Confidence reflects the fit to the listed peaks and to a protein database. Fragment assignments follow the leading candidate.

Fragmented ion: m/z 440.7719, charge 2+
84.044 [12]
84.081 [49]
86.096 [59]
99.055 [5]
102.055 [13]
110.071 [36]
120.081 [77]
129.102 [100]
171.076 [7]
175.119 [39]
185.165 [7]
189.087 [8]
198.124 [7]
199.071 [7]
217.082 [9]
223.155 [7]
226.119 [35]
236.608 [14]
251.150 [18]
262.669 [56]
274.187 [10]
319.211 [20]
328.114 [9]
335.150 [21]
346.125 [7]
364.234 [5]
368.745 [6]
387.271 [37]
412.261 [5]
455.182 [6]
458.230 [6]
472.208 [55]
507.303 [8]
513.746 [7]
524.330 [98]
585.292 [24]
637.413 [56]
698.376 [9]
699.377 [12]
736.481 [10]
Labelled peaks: {"86.10": "immonium L/I", "110.07": "immonium H", "175.12": "y1", "223.16": "IH-CO internal", "226.12": "b3-H2O", "251.15": "IH internal", "262.67": "y4(2+)", "274.19": "y2", "319.21": "y5(2+)", "364.23": "IHL internal", "368.75": "y6(2+)", "387.27": "y3", "412.26": "y7(2+)", "507.30": "y4-NH3", "524.33": "y4", "637.41": "y5", "736.48": "y6"}
Peptide call: GSVIHLVR (0.99)
PTMs: none
Chemical formula: C39H69N13O10
Calculated mass: 879.5290 Da
Matched intensity: 52%
Measured neutral mass: 879.529 Da

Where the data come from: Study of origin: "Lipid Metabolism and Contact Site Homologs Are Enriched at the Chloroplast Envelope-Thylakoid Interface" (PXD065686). The biological material was derived from Lathyrus oleraceus. The sample: material: chloroplast membrane fraction; extract: sucrose gradient membrane fraction, in-gel tryptic digest. The digest was prepared with trypsin. Acquisition was done on Orbitrap Eclipse.